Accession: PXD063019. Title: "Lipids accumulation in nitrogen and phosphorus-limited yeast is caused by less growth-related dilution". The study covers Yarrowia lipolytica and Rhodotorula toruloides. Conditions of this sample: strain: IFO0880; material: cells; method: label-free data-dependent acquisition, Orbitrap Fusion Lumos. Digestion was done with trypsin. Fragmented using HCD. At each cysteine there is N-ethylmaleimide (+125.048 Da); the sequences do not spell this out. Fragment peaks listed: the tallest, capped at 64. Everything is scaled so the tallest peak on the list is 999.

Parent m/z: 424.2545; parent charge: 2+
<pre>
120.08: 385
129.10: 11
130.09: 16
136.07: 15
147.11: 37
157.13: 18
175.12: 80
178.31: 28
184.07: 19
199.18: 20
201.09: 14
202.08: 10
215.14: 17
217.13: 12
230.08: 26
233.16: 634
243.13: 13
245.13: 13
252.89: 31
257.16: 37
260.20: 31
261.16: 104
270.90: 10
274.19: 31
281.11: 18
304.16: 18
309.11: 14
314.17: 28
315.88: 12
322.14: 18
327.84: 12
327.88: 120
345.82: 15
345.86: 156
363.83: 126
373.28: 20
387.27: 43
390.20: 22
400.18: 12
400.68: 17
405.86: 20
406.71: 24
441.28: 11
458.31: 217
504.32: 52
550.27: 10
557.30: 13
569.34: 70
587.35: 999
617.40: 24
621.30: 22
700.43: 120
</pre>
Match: FIEAIVR
Confidence: confident
Molecular formula: C40H66N10O10; Precursor error: -2.2 ppm; Share of listed intensity explained: 73%; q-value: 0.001; Precursor neutral mass: 846.494 Da
Fragment ions: 120.08 -> immonium F; 175.12 -> y1+; 201.09 -> int(EA); 215.14 -> int(IE-CO); 233.16 -> a2+; 243.13 -> int(IE); 257.16 -> y2-NH3+; 261.16 -> b2+; 274.19 -> y2+; 314.17 -> int(IEA); 387.27 -> y3+; 390.20 -> b3+; 441.28 -> y4-NH3+; 458.31 -> y4+; 569.34 -> y5-H2O+; 587.35 -> y5+; 700.43 -> y6+